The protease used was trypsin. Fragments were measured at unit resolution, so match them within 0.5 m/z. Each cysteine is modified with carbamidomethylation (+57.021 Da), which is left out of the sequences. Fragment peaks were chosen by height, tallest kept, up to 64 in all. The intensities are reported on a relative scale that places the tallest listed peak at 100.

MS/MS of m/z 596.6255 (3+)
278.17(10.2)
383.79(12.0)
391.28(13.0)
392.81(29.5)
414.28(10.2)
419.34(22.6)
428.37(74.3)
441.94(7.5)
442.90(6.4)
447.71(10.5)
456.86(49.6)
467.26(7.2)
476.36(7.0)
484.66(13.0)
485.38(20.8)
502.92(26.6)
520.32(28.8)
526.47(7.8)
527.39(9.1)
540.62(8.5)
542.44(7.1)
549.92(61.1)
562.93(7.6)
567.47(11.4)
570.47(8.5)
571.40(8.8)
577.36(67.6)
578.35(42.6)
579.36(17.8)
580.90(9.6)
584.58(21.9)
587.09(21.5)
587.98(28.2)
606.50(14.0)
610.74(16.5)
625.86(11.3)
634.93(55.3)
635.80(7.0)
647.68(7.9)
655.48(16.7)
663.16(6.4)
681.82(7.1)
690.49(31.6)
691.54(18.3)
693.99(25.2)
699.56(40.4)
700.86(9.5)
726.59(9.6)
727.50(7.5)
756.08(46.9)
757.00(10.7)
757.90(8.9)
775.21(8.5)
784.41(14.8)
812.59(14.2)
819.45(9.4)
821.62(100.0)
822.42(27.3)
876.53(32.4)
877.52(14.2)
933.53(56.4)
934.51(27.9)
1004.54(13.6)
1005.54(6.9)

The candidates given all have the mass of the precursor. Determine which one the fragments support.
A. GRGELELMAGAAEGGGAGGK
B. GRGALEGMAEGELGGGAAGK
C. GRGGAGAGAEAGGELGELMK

C; GRGGAGAGAEAGGELGELMK.

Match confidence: 0.99
Peak assignments: 278.17 (y2) | 391.28 (y3) | 520.32 (y4) | 577.36 (y5) | 690.49 (y6) | 819.45 (y7) | 876.53 (y8) | 933.53 (y9) | 467.26 (y9++) | 1004.54 (y10) | 502.92 (y10++) | 567.47 (y11++) | 527.39 (b7) | 655.48 (b9) | 784.41 (b10) | 392.81 (b10++) | 428.37 (b11++) | 456.86 (b12++) | 485.38 (b13++) | 549.92 (b14++) | 606.50 (b15++) | 634.93 (b16++) | 699.56 (b17++) | 756.08 (b18++) | 821.62 (b19++) | 383.79 (b10-H2O++) | 419.34 (b11-H2O++) | 476.36 (b13-H2O++) | 625.86 (b16-H2O++) | 812.59 (b19-H2O++) | 691.54 (y6 isotope) | 877.52 (y8 isotope) | 934.51 (y9 isotope) | 1005.54 (y10 isotope)